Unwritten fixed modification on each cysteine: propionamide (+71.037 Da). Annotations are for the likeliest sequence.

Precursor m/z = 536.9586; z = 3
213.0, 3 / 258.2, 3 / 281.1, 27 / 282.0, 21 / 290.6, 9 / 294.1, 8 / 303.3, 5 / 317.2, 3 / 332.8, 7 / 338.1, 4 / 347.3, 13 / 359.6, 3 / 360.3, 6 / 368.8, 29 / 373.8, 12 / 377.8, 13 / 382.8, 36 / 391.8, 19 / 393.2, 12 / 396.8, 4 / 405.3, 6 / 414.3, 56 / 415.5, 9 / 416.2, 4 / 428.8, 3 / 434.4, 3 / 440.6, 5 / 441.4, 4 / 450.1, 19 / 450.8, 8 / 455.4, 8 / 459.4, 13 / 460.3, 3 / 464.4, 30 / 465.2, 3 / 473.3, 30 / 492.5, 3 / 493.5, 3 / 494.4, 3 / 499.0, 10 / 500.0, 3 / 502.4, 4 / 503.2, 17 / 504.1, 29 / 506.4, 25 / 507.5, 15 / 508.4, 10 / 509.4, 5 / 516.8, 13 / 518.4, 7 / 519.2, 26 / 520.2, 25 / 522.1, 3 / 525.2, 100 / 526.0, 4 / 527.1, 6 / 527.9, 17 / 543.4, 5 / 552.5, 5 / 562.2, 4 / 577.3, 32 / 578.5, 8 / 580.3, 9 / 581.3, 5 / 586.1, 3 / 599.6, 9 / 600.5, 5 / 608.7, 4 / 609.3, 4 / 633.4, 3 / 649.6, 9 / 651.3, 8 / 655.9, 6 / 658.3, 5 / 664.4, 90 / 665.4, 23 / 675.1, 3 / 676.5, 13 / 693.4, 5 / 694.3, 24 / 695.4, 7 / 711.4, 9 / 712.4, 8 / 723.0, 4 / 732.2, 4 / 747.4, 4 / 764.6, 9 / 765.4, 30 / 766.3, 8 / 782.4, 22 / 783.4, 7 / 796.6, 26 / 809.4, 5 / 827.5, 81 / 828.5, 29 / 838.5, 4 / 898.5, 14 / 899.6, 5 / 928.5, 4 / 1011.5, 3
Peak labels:
* 294.1 = y2 +FK
* 393.2 = y3 +V
* 506.4 = y4 +I
* 577.3 = y5 +A
* 664.4 = y6 +S
* 827.5 = y7 +Y
* 414.3 = y7 2+
* 898.5 = y8 +A
* 450.1 = y8 2+
* 1011.5 = y9 +L
* 676.5 = y12 2+ +KPD
* 258.2 = b2 +QE
* 711.4 = b6
* 782.4 = b7 +A
* 391.8 = b7 2+
* 473.3 = b8 2+ +Y
* 516.8 = b9 2+ +S
* 658.3 = b12 2+ +AIV
* 580.3 = b5-H2O
* 693.4 = b6-H2O
* 694.3 = b6-NH3
* 382.8 = b7-H2O 2+
* 464.4 = b8-H2O 2+
* 649.6 = b12-H2O 2+
* 578.5 = y5 isotope
* 665.4 = y6 isotope
* 695.4 = b6-NH3 isotope
* 783.4 = b7 isotope
* 828.5 = y7 isotope
* 899.6 = y8 isotope
Best candidate: QEKPDLAYSAIVFK 99%
PTMs: none
Calculated mass: 1607.8559 Da
Precursor error: -1.2 ppm
Intensity explained: 48%
Bonds covered: 9 of 13
Observed mass: 1607.854 Da

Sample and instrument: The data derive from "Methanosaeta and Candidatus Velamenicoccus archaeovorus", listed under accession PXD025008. Recorded for this sample: run type: fraction series; organism: Methanosaeta and Candidatus Velamenicoccus archaeovorus (enrichment culture); material: cells; medium: methanogenic medium with limonene as carbon source; extract: 10 000 S pellet (10kS cells); fraction: gel slice 04. Digestion: trypsin. Instrument = LTQ Orbitrap Velos; fragmentation = CID. MS2 resolution: low (0.5 m/z tolerance).